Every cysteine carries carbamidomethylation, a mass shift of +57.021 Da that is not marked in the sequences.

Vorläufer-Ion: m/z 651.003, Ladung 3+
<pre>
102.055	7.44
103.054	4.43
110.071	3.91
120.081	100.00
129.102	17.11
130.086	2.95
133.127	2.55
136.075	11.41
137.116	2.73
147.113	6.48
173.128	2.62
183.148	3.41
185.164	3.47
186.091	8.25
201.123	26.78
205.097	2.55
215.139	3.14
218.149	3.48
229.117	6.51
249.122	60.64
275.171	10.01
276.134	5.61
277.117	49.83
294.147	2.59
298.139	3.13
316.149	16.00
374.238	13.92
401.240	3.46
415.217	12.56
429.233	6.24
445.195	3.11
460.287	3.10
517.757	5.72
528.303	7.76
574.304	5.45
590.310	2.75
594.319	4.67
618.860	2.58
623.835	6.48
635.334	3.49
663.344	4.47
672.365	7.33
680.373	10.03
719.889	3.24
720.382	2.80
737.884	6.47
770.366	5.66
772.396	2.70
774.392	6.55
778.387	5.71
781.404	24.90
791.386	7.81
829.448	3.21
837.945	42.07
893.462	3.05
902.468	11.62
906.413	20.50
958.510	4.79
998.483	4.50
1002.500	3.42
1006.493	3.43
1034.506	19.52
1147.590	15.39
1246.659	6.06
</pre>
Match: FEISDIVIKDSNTDVGAK (0.99)
Mods: none | Calculated mass: 1949.9946 Da | Intensity explained: 80% | Bonds covered: 15 of 17 | Source protein: Phenylalanine--tRNA ligase beta subunit (FARSB, Q9NSD9) | Species: Homo sapiens | Observed mass: 1949.987 Da | Residues whose order the peaks leave open: S11-N12, T13-D14
Identified fragments: 120.081 = imm F, 249.122 = a2, 277.117 = b2, 837.945 = y16++, 201.123 = y2-NH3, 781.404 = y15++, 906.413 = y9, 1034.506 = y10, 129.102 = y1-H2O, 316.149 = ISD internal, 1147.590 = y11, 374.238 = y4, 415.217 = SDIV internal, 902.468 = y17++, 680.373 = y13++, 275.171 = y3, 791.386 = y8, 102.055 = imm E, 229.117 = DI internal, 147.113 = y1, 623.835 = y12++, 737.884 = y14++, 429.233 = ISDI internal, 1246.659 = y12, 517.757 = y10++, 574.304 = y11++, 218.149 = y2, 298.139 = ISD-H2O internal, 445.195 = y9-NH3++, 893.462 = y17-H2O++, 130.086 = y1-NH3, 590.310 = y6, 772.396 = y15-H2O++

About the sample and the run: Material from Homo sapiens was analysed. The study asks which proteins lenalidomide targets for ubiquitination and degradation in myeloid cells relevant to del(5q) myelodysplastic syndrome. Triplex SILAC-labelled cells treated with DMSO or lenalidomide at several doses were mixed and analysed both after diGly (K-ε-GG) ubiquitin remnant enrichment and at the whole proteome level, each with two label-swapped replicates and basic reversed-phase fractionation. Ion dissociation was performed by HCD.